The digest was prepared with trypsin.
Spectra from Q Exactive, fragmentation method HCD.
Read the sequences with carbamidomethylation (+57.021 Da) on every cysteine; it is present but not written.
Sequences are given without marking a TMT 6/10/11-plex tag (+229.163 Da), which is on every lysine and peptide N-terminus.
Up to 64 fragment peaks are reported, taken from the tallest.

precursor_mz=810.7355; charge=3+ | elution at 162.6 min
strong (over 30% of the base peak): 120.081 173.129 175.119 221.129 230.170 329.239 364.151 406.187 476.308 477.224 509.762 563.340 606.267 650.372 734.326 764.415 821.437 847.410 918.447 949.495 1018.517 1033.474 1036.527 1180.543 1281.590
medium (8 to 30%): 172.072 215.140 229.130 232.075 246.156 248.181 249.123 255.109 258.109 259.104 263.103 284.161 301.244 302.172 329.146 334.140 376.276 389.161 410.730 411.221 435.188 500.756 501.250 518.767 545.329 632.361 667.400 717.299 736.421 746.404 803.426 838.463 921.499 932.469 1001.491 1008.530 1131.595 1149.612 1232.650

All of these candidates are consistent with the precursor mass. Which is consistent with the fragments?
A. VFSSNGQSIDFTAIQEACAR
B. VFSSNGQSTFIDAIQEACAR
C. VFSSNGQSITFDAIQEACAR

C, which is VFSSNGQSITFDAIQEACAR. b and y ions with a match: 18 for A, 17 for B and 20 for C.

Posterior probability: 99%
Annotation: y1 at 175.119, y2 at 246.156, y3 at 406.187, y4 at 477.224, y5 at 606.267, y6 at 734.326, y7 at 847.410, y8 at 918.447, y9 at 1033.474, y10 at 1180.543, y11 at 1281.590, b1 at 329.239, b2 at 476.308, b3 at 563.340, b4 at 650.372, b5 at 764.415, b6 at 821.437, b7 at 949.495, b8 at 1036.527, b9 at 1149.612, y2-NH3 at 229.130, y3-NH3 at 389.161, y6-NH3 at 717.299, b3-H2O at 545.329, b4-H2O at 632.361, b5-H2O at 746.404, b6-H2O at 803.426, b7-NH3 at 932.469, b8-H2O at 1018.517, b9-H2O at 1131.595, b10-H2O at 1232.650, a1 at 301.244, a5 at 736.421, a7 at 921.499, a8 at 1008.530, internal NG at 172.072, internal IT at 215.140, internal TF-CO at 221.129, internal AC at 232.075, internal TF at 249.123, internal QE at 258.109, internal SNG at 259.104, internal FD at 263.103, internal SIT-H2O at 284.161, internal SIT at 302.172, internal QEA at 329.146, internal FDA at 334.140, internal TFD at 364.151, internal TFDA at 435.188, immonium F at 120.081, whole tag at 230.170